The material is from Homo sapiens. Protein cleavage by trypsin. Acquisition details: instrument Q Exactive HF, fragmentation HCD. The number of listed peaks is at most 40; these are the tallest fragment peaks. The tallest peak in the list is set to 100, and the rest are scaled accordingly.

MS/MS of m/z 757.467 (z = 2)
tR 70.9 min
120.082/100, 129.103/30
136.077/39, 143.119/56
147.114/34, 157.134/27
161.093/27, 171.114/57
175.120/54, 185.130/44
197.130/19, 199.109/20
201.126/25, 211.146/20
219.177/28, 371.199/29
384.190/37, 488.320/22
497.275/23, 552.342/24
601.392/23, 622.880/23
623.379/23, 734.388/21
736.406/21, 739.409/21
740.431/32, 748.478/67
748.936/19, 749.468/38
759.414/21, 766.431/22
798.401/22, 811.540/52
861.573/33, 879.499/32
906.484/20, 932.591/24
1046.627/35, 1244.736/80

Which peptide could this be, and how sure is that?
{"GLVPTNAIFITVLR": "99%"}

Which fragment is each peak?
| m/z | ion |
|---|---|
| 120.08 | F immonium |
| 143.12 | a2 |
| 157.13 | int AI-CO |
| 171.11 | b2 |
| 175.12 | y1 |
| 185.13 | int AI |
| 197.13 | int VP |
| 199.11 | int PT |
| 384.19 | int PTNA |
| 488.32 | y4 |
| 497.28 | int PTNAI |
| 601.39 | y5 |
| 622.88 | y11²⁺ |
| 623.38 | y11²⁺ isotope |
| 748.48 | y6 |
| 748.94 | parent-NH3²⁺ |
| 766.43 | b8 |
| 932.59 | y8 |
| 1046.63 | y9 |
| 1244.74 | y11 |